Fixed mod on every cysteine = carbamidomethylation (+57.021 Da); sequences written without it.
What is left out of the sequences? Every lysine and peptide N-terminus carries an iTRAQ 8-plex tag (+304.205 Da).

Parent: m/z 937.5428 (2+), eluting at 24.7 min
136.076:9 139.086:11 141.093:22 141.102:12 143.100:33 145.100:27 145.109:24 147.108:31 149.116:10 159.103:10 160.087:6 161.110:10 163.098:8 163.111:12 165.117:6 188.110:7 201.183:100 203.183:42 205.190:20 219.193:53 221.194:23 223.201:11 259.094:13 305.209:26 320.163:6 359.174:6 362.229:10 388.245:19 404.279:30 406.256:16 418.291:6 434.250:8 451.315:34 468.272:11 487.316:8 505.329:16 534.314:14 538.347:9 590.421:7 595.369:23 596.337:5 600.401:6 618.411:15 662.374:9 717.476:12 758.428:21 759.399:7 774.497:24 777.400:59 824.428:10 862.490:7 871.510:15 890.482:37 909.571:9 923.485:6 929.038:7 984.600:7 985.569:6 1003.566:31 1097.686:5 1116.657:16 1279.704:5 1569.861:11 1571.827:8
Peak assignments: 136.08 Imm-Y | 305.21 cleaved tag | 406.26 b1 | 451.32 y1 | 534.31 b2 | 538.35 y2 | 595.37 y3 | 662.37 b3 | 758.43 y4 | 759.40 b4-H2O | 777.40 b4 | 862.49 a5 | 871.51 y5 | 890.48 b5 | 929.04 prec-NH3^2 | 984.60 y6 | 985.57 b6-H2O | 1003.57 b6 | 1097.69 y7 | 1116.66 b7 | 1279.70 b8
Call: TQQDIILYGSK, 99%
Modifications: only the fixed ones
Molecular formula: C70[13C]14H140N20[15N]2O25
Precursor error: -3.2 ppm
Explained intensity: 33%
Backbone bonds with an ion: 10 of 10
Observed mass: 1873.071 Da

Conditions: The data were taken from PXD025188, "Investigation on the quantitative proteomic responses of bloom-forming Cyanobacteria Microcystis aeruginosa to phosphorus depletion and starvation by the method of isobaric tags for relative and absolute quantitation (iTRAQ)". The sample was taken from Microcystis aeruginosa. Cells ground in liquid nitrogen, TCA/acetone precipitation, SDT lysis, FASP trypsin digestion, 8-plex iTRAQ labelling, pooled, SCX fractionation into 15 fractions, C18 nanoLC-MS/MS (60 min) on Q Exactive, positive mode, top-10 HCD. Experimental condition: strain: FACHB-905; material: cells; medium: BG-11 with varied phosphorus; time: 7 days; mixed conditions: phosphorus 5.4 mg/L (2 replicates), 0.054 mg/L (3 replicates), 0 mg/L (3 replicates); fraction: SCX fraction 6. Digestion: trypsin. Data were collected with HCD fragmentation on Q Exactive HF.